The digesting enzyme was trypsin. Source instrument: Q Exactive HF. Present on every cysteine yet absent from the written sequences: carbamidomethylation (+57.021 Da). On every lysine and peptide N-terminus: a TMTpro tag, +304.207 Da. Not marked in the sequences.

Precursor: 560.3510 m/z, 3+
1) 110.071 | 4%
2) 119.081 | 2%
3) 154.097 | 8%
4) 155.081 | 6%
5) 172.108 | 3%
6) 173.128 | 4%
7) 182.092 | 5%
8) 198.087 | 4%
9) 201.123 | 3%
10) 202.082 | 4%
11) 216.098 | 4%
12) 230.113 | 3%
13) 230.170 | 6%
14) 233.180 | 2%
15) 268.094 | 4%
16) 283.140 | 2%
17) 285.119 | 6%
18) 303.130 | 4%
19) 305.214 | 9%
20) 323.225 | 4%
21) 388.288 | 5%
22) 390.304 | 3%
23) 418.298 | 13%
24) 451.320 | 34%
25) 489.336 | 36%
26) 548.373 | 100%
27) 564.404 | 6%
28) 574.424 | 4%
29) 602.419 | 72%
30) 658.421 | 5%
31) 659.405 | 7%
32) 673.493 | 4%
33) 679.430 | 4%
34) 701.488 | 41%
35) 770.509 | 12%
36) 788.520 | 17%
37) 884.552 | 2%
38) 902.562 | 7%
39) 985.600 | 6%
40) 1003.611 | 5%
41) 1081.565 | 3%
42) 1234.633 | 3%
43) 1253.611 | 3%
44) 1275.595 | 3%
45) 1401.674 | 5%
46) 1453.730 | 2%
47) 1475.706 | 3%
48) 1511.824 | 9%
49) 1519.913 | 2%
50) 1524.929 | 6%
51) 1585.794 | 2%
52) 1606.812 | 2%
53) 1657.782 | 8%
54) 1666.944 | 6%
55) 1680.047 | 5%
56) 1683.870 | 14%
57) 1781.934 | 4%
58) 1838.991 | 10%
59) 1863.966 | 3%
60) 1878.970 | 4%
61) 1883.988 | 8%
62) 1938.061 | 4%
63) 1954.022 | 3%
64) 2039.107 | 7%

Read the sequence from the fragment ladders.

The precursor ion at m/z 560.3510 carries charge 3+, so its neutral mass is 1678.031 Da.

Take a proton (1.007) as the start and read the b series from the N-terminus:
b1 418.298: +417.291 = L/I with the terminal +304.21
b2 489.336: +71.038 = A
b3 602.419: +113.083 = L/I
b4 701.488: +99.069 = V
b5 788.520: +87.032 = S
b6 902.562: +114.042 = N
b7 1003.611: +101.049 = T
MH+ - H2O - last b ion: 657.42 = a gap of unknown composition

The steps fix LALVSNT<gap 657.42>, where a mass stands for residues that they leave open. Mass does not tell L from I, so L stands for either.

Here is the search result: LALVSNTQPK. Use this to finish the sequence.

Gap 657.42 -> QPK[+304.2071] (657.413)
Peptide mass: 1678.027 Da (calculated).

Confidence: 0.99
Peak assignments: 198.087 int(NT-H2O); 202.082 int(SN); 216.098 int(NT); 230.113 int(TQ); 285.119 int(SNT-H2O); 303.130 int(SNT); 305.214 intact tag; 390.304 a1; 418.298 b1; 451.320 y1; 489.336 b2; 548.373 y2; 574.424 a3; 602.419 b3; 658.421 y3-H2O; 659.405 y3-NH3; 673.493 a4; 701.488 b4; 770.509 b5-H2O; 788.520 b5; 884.552 b6-H2O; 902.562 b6; 985.600 b7-H2O; 1003.611 b7